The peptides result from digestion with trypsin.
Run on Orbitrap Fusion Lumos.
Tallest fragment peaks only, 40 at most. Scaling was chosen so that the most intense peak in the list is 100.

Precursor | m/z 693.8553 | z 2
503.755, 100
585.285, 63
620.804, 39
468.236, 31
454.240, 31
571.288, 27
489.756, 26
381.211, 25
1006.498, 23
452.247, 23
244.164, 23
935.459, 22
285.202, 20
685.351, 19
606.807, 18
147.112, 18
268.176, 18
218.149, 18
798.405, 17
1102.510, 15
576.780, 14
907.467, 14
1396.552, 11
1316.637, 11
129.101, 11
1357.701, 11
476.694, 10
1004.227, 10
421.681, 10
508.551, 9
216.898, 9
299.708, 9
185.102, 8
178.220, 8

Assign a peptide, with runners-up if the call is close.
KRPEESAHAYAK
Match confidence: secure
Next best: nothing close

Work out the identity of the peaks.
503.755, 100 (b9(2+))
585.285, 63 (b10(2+))
620.804, 39 (b11(2+))
468.236, 31 (b8(2+))
454.240, 31 (?)
571.288, 27 (?)
489.756, 26 (?)
381.211, 25 (y3)
1006.498, 23 (b9)
452.247, 23 (y4)
244.164, 23 (?)
935.459, 22 (b8)
285.202, 20 (b2)
685.351, 19 (?)
606.807, 18 (?)
147.112, 18 (y1)
268.176, 18 (b2-NH3)
218.149, 18 (y2)
798.405, 17 (b7)
1102.510, 15 (y10)
576.780, 14 (?)
907.467, 14 (a8)
1396.552, 11 (?)
1316.637, 11 (?)
129.101, 11 (y1-H2O)
1357.701, 11 (?)
476.694, 10 (?)
1004.227, 10 (?)
421.681, 10 (?)
508.551, 9 (?)
216.898, 9 (?)
299.708, 9 (?)
185.102, 8 (?)
178.220, 8 (?)

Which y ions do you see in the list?
y1, y2, y3, y4 and y10.

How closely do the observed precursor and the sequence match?
Theoretical m/z = 693.8599, thus error = -6.6 ppm.

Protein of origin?
Ferrochelatase (hemH, A5FLE0), residues 52 to 63.

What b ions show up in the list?
b2, b7, b8, b9, b10 and b11.